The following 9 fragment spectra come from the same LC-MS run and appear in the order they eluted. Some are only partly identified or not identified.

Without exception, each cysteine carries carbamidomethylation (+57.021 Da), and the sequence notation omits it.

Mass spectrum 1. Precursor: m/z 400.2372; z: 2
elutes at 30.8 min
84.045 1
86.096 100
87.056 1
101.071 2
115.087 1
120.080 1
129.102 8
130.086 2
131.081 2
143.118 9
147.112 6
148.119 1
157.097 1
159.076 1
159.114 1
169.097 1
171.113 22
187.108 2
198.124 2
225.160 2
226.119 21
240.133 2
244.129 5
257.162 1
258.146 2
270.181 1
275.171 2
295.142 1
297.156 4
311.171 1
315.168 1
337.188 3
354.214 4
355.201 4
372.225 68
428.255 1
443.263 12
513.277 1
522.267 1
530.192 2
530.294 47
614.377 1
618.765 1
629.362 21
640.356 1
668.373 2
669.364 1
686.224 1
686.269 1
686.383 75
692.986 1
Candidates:
1. LGVSAPQK - near certain
Annotation: 84.045 -> imm. Q-NH3, 86.096 -> imm. L/I, 101.071 -> imm. Q, 129.102 -> y1-H2O+, 130.086 -> y1-NH3+, 131.081 -> SA-CO internal, 143.118 -> a2+, 147.112 -> y1+, 157.097 -> GV internal, 159.076 -> SA internal, 159.114 -> VS-CO internal, 169.097 -> AP internal, 171.113 -> b2+, 187.108 -> VS internal, 198.124 -> PQ-CO internal, 226.119 -> PQ internal, 244.129 -> GVS internal, 257.162 -> y2-H2O+, 258.146 -> y2-NH3+, 270.181 -> b3+, 275.171 -> y2+, 297.156 -> APQ internal, 315.168 -> GVSA internal, 354.214 -> y3-H2O+, 355.201 -> y3-NH3+, 372.225 -> y3+, 428.255 -> b5+, 443.263 -> y4+, 530.294 -> y5+, 629.362 -> y6+, 668.373 -> y7-H2O+, 669.364 -> y7-NH3+, 686.383 -> y7+

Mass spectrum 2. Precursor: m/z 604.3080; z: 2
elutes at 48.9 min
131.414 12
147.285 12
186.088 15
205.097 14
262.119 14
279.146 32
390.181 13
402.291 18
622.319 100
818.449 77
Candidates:
1. FGGQPVPGGTYK - very likely
Annotation: 186.088 -> GQ internal, 205.097 -> b2+, 262.119 -> b3+, 390.181 -> b4+, 622.319 -> y6+, 818.449 -> y8+

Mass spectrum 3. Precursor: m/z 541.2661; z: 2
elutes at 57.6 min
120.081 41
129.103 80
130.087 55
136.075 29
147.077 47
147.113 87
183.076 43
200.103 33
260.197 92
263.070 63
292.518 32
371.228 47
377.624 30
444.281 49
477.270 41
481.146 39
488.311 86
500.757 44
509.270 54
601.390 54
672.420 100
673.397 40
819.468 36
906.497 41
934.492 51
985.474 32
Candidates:
1. M[Oxidation]DM[Oxidation]ALVELK - near certain
Annotation: 129.103 -> y1-H2O+, 130.087 -> y1-NH3+, 147.113 -> y1+, 260.197 -> y2+, 263.070 -> b2+, 371.228 -> y3-H2O+, 481.146 -> b4+, 488.311 -> y4+, 509.270 -> p-CH4SO++, 601.390 -> y5+, 672.420 -> y6+, 819.468 -> y7+, 934.492 -> y8+

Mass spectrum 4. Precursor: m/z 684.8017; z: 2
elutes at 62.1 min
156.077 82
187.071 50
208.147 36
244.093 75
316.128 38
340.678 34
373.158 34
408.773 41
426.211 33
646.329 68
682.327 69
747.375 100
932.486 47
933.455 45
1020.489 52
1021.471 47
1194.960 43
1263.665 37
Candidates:
1. [Gln->pyro-Glu]-QFGGEGQGGAAGAAAH - very likely
Annotation: 156.077 -> y1+, 244.093 -> GGE internal, 316.128 -> b3+, 373.158 -> b4+, 426.211 -> y5+, 682.327 -> y9+

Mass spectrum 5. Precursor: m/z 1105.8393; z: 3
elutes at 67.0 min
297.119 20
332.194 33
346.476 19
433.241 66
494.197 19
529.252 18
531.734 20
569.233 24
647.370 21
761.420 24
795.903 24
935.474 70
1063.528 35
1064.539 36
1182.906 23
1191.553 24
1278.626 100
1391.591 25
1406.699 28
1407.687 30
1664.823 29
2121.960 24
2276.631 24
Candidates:
1. QGQSQGSSAATGDGSADFGSLQSQQSSNTLTNAK - toss-up
Annotation: 297.119 -> b3-NH3+, 332.194 -> y3+, 433.241 -> y4+, 569.233 -> b6-NH3+, 647.370 -> y6+, 761.420 -> y7+, 935.474 -> y9+, 1063.528 -> y10+, 1064.539 -> y10+ 13C, 1278.626 -> y12+, 1406.699 -> y13+

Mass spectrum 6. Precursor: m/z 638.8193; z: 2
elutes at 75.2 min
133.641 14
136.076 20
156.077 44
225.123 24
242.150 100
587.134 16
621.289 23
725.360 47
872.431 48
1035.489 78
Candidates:
1. LQYFAQELQH - very likely
Annotation: 136.076 -> imm. Y, 156.077 -> y1+, 225.123 -> b2-NH3+, 242.150 -> b2+, 725.360 -> y6+, 872.431 -> y7+, 1035.489 -> y8+

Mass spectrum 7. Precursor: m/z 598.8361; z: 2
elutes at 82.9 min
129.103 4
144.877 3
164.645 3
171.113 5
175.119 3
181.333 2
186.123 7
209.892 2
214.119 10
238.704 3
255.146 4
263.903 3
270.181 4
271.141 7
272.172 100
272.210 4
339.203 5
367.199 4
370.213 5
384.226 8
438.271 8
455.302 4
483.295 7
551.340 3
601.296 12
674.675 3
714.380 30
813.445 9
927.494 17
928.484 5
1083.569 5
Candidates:
1. LGVNVLDVDPR - near certain
Annotation: 171.113 -> b2+, 175.119 -> y1+, 186.123 -> VN-CO internal, 214.119 -> VN internal, 255.146 -> y2-NH3+, 270.181 -> b3+, 271.141 -> GVN internal, 272.172 -> y2+, 367.199 -> b4-NH3+, 384.226 -> b4+, 483.295 -> b5+, 601.296 -> y5+, 714.380 -> y6+, 813.445 -> y7+, 927.494 -> y8+, 1083.569 -> y10+

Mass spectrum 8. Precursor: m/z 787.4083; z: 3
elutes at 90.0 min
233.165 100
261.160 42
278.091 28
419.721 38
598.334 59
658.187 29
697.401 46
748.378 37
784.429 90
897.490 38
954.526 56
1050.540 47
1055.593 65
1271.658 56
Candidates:
1. LFSGQADLSGISETGLSVSGAVHK - very likely
Annotation: 233.165 -> a2+, 261.160 -> b2+, 598.334 -> y6+, 697.401 -> y7+, 784.429 -> y8+, 954.526 -> y10+, 1050.540 -> y22++, 1055.593 -> y11+, 1271.658 -> y13+

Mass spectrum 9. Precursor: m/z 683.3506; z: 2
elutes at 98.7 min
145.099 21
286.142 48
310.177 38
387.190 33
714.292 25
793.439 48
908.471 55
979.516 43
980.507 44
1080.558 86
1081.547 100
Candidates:
1. DGITADGLEALYK - very likely
Annotation: 286.142 -> b3+, 310.177 -> y2+, 387.190 -> b4+, 793.439 -> y7+, 908.471 -> y8+, 979.516 -> y9+, 1080.558 -> y10+

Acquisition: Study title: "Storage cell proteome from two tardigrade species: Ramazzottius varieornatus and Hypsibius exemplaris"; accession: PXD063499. Species listed for the study: Ramazzottius varieornatus and Hypsibius exemplaris. Storage cells from 100 starved adults per replicate isolated in HBSS, filtered (35 µm), processed with iST kit (lysis, trypsin digestion); nanoLC C18 120 min gradient, Orbitrap Exploris 480 with FAIMS (CV -45/-60), DDA HCD. Protein digestion was performed with trypsin. The instrument was Orbitrap Exploris 480, and the fragmentation method was HCD.